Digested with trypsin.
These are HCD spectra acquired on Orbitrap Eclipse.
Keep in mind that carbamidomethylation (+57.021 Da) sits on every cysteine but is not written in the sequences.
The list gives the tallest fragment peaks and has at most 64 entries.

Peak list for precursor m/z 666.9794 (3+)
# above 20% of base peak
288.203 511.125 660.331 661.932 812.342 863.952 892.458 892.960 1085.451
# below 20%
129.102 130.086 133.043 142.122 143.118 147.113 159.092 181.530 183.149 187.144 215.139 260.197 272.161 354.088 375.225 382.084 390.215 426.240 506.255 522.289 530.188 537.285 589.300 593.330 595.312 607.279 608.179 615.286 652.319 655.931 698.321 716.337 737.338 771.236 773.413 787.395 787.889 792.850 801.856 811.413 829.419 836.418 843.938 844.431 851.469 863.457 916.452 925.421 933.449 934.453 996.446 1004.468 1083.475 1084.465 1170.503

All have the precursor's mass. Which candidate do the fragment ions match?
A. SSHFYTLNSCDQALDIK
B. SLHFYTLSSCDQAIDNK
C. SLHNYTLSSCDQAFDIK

The answer is C, SLHNYTLSSCDQAFDIK.

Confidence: confident, 99%
Peak labels: 129.102 y1-H2O; 130.086 y1-NH3; 133.043 imm C(cam); 147.113 y1; 260.197 y2; 375.225 y3; 522.289 y4; 593.330 y5; 615.286 b5; 698.321 b6-H2O; 716.337 b6; 811.413 b7-H2O; 829.419 b7; 836.418 y7; 916.452 b8; 996.446 y8; 1083.475 y9; 1170.503 y10